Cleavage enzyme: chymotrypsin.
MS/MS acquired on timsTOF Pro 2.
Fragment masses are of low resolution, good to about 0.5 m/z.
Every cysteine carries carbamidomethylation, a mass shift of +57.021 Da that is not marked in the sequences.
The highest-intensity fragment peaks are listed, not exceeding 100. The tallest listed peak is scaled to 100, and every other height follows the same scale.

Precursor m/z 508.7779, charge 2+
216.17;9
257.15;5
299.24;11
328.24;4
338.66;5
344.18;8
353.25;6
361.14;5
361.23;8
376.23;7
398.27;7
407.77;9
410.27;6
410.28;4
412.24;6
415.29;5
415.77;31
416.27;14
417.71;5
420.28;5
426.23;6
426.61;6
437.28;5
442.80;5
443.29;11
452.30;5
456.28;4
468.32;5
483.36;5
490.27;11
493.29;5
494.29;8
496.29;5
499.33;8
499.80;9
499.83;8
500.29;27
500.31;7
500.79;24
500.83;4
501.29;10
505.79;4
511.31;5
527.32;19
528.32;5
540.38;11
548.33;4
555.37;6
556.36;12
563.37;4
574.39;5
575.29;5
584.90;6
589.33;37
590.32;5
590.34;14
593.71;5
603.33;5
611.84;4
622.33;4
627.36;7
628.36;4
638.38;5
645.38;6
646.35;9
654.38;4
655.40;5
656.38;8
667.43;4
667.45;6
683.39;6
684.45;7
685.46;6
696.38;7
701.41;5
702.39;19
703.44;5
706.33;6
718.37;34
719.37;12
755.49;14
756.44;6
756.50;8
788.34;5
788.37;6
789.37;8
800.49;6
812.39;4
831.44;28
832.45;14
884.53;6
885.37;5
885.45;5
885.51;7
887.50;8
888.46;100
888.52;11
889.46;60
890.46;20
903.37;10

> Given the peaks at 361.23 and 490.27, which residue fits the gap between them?
The spacing comes out at 129.04. That corresponds to glutamate (E), residue mass 129.04.

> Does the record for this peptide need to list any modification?
No modifications to list.

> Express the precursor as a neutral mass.
In daltons, 1015.541, from (m/z − 1.00728) × 2.

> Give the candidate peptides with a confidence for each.
KGLEVERW
Probability correct: 0.99

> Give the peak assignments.
361.23: y2
490.27: y3
589.33: y4
718.37: y5
831.44: y6
416.27: y6^2
888.46: y7
299.24: b3
527.32: b5
656.38: b6
812.39: b7
344.18: y2-NH3
410.27: b4-H2O
638.38: b6-H2O
499.80: prec-H2O^2
528.32: b5 iso1
590.32: y4 iso1
719.37: y5 iso1
832.45: y6 iso1

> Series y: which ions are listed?
y2, y3, y4, y5, y6 and y7.

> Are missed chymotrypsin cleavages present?
The count is 1, after L3.